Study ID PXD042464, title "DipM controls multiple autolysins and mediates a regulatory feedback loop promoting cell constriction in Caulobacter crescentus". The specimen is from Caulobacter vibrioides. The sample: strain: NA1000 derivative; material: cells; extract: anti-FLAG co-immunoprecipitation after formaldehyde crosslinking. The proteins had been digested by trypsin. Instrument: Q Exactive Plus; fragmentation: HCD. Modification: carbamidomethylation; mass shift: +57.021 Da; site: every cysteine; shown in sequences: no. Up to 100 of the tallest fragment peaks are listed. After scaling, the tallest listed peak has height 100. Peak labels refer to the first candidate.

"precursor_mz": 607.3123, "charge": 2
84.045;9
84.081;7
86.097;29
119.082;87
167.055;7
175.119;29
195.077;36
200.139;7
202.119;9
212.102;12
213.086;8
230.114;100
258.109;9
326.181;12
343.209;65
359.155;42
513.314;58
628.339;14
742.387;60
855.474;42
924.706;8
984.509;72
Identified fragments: 84.045 is imm E-18; 86.097 is imm L/I; 175.119 is y(1); 202.119 is a(2); 212.102 is b(2)-18; 213.086 is b(2)-17; 230.114 is b(2); 258.109 is internal-QE; 326.181 is y(3)-17; 343.209 is y(3); 359.155 is b(3); 513.314 is y(5); 628.339 is y(6); 742.387 is y(7); 855.474 is y(8); 984.509 is y(9)
First choice: TQELNDGLPAR
Certainty: 0.99
Next best: none close
Modified residues: none | Chemical formula: C50H84N16O19 | Matched intensity: 79% | Cleavages seen: 7 of 10 | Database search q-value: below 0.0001 | Measured neutral mass: 1212.610 Da